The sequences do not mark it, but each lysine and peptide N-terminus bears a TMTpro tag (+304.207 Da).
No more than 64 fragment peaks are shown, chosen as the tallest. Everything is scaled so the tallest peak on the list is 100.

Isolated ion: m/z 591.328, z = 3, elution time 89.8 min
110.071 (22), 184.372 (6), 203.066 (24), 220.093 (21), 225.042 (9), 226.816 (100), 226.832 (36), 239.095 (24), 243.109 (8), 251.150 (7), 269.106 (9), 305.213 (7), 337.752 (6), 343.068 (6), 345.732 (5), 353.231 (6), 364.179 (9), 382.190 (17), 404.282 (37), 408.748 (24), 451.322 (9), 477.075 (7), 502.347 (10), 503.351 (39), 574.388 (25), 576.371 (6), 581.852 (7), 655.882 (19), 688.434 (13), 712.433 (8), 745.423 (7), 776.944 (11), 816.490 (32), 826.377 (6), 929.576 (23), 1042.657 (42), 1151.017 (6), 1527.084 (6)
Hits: {"VVANQIIHMLESN": 0.99}
Mods: only the fixed ones | Molecular formula: C71[13C]7H131N19[15N]2O23S | Calculated mass: 1770.9623 Da | Bonds covered: 9 of 12 | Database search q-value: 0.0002
Annotated peaks: 110.07 -> immonium H, 203.07 -> y2-NH3+, 220.09 -> y2+, 243.11 -> int(NQ), 251.15 -> int(IH), 269.11 -> int(HM), 305.21 -> cleaved tag, 382.19 -> int(IHM), 404.28 -> b1+, 503.35 -> b2+, 574.39 -> b3+, 581.85 -> b8-NH3++, 655.88 -> b9++, 688.43 -> b4+, 776.94 -> b11++, 816.49 -> b5+, 826.38 -> y7-NH3+, 929.58 -> b6+, 1042.66 -> b7+

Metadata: enzyme=trypsin. MS instrument: Orbitrap Fusion Lumos.